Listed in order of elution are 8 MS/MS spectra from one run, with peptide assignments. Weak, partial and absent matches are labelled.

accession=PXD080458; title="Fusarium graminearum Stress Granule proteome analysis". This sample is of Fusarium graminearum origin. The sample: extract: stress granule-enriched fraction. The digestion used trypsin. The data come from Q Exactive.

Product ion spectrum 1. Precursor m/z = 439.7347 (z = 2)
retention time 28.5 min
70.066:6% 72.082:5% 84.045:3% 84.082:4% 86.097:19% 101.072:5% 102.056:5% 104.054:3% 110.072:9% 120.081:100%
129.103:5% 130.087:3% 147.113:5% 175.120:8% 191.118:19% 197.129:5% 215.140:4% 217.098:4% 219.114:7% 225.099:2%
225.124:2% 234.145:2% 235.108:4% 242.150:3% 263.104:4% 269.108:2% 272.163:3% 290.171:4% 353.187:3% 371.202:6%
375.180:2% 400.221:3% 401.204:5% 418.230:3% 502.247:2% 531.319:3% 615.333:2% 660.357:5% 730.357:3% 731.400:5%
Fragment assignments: -
Peptide candidates: not identified

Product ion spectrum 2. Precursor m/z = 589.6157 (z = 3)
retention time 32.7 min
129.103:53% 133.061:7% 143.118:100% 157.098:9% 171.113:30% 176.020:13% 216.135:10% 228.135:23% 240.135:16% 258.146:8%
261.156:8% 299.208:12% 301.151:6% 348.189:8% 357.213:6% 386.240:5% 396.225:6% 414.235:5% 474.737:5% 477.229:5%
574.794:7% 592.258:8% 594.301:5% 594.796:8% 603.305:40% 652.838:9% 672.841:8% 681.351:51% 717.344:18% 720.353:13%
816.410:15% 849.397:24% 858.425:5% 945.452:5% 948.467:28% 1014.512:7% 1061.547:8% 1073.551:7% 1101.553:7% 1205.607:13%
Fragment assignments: -
Peptide candidates: no confident match

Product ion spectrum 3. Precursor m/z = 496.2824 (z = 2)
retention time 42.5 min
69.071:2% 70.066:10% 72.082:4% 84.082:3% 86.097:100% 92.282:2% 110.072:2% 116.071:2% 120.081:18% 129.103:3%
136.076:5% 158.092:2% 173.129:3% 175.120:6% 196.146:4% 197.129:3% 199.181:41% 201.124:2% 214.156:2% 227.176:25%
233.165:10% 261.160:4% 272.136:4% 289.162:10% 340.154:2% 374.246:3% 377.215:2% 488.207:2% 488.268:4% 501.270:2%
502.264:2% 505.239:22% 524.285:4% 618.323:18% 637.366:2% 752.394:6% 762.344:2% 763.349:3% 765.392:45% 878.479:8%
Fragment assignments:
175.120  y1 +R
618.323  y6
765.392  y7 +F
878.479  y8 +L
227.176  b2 +IL
374.246  b3 +F
158.092  y1-17
199.181  a2
233.165  internal LF-28
261.160  internal LF
72.082  imm V
86.097  imm L/I
120.081  imm F
Peptide candidates:
1. ILFTGVDAR | 60%
2. another sequence or form | 40%

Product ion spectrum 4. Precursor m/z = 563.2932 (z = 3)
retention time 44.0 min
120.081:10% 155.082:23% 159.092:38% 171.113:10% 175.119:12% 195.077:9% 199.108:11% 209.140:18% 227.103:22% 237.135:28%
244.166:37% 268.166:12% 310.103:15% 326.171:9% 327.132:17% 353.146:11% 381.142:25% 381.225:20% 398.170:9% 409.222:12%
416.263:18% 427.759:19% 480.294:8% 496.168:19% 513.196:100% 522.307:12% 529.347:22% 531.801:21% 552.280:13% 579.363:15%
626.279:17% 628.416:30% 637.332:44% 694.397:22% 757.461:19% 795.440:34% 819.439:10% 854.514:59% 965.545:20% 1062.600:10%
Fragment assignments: -
Peptide candidates: no confident match

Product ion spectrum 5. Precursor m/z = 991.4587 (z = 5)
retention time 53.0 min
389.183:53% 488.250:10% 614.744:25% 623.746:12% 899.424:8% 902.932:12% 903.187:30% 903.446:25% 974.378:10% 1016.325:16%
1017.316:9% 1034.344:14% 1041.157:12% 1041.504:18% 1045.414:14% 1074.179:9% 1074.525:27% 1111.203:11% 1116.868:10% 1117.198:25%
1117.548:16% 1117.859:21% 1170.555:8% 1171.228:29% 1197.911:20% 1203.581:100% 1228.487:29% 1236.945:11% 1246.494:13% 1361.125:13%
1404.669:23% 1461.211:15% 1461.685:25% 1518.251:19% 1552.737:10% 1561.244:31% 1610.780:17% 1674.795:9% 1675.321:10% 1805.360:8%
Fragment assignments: -
Peptide candidates: unassigned

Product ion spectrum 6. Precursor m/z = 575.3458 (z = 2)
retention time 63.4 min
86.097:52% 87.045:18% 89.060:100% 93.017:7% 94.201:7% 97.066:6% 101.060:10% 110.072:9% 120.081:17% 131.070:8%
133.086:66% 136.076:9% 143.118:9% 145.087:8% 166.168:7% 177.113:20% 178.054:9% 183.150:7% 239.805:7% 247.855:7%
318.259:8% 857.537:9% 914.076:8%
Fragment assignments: -
Peptide candidates: unidentified

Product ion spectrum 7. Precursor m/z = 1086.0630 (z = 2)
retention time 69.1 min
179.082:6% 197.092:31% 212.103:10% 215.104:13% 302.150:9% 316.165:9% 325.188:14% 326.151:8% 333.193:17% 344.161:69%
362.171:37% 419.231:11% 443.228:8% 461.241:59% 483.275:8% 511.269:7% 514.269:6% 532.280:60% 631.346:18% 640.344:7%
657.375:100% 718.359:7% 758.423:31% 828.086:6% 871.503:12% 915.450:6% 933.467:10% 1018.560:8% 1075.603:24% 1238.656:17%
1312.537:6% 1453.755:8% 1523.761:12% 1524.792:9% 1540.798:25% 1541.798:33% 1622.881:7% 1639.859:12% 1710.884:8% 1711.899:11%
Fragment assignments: -
Peptide candidates: no confident match

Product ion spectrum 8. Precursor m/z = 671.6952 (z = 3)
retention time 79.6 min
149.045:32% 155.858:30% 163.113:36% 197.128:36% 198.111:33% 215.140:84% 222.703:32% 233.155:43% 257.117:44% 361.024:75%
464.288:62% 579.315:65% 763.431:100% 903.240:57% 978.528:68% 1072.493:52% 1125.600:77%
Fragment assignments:
464.288  y4
579.315  y5 +D
763.431  y7 +AL
978.528  y9 +SQ
1125.600  y10 +F
215.140  a2
Peptide candidates:
1. ELGTFVGLAFSQALDGFIK | 90%
Error: +0.9 ppm
Residues the ladder does not order: E1-A9, S11-Q12, A13-L14, G16-K19